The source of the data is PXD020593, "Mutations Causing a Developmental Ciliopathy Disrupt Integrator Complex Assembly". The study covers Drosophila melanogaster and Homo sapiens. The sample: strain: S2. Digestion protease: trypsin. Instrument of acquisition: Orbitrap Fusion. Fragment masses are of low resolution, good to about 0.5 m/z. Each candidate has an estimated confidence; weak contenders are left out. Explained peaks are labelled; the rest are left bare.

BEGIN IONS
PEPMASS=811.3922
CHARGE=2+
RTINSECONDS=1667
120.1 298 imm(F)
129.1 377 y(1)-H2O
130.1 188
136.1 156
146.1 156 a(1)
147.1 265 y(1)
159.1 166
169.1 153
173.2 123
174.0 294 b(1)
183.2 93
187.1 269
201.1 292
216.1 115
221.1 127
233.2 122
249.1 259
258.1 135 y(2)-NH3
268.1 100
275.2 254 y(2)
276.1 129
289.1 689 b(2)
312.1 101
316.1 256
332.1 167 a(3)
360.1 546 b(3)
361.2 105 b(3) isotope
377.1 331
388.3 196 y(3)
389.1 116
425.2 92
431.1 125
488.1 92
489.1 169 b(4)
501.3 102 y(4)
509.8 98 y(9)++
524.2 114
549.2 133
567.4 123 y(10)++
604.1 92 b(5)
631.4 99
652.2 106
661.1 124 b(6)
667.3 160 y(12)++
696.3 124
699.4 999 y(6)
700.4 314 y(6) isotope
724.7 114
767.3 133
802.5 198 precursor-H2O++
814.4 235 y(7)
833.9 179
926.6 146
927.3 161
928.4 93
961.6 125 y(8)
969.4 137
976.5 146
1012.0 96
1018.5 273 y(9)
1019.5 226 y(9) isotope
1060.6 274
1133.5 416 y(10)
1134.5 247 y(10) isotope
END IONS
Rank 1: [+42.0106]-MDAEDGFDPTLLKK 99%
Molecular formula: C71H112N16O25S | Theoretical neutral mass: 1620.7705 Da | Precursor error: -0.4 ppm | Matched intensity: 57% | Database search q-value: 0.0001 | Species: Drosophila melanogaster | Observed mass: 1620.770 Da